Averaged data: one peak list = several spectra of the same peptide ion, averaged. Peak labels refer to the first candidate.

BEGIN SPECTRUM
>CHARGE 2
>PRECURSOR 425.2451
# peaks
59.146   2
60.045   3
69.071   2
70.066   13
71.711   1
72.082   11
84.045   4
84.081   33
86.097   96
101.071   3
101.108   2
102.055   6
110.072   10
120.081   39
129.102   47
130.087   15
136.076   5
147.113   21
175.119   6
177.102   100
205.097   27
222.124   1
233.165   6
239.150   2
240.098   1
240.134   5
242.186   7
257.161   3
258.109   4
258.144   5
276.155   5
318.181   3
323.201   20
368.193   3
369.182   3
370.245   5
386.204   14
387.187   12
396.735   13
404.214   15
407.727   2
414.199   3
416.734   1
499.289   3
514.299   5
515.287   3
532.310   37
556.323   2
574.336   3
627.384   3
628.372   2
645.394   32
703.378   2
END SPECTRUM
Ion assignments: 177.102 (a2) | 86.097 (imm(L/I)) | 129.102 (y1-H2O) | 120.081 (imm(F)) | 532.310 (y4) | 84.081 (imm(K-NH3)) | 645.394 (y5) | 205.097 (b2) | 147.113 (y1) | 323.201 (y5++) | 130.087 (y1-NH3) | 404.214 (y3) | 386.204 (y3-H2O) | 396.735 (y6++) | 387.187 (y3-NH3) | 242.186 (int(IK)) | 102.055 (imm(E)) | 514.299 (y4-H2O) | 258.144 (y2-H2O) | 276.155 (y2) | 370.245 (int(IKQ)) | 258.109 (int(QE)) | 84.045 (imm(E-H2O)) | 627.384 (y5-H2O) | 101.071 (imm(Q)) | 515.287 (y4-NH3) | 318.181 (b3) | 499.289 (int(IKQE)) | 574.336 (b5) | 257.161 (int(KQ)) | 703.378 (b6) | 101.108 (imm(K)) | 628.372 (y5-NH3) | 556.323 (b5-H2O) | 416.734 (prec-NH3++) | 240.098 (int(QE-H2O))
Likeliest peptide: GFIKQEK
How sure: very strong, 99%
Not ruled out: none close
Modified residues: none; Theoretical neutral mass: 848.4756 Da; Intensity explained: 88%; Backbone bonds with an ion: 6 of 6

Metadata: The sample was taken from Escherichia coli. Fragmentation | HCD.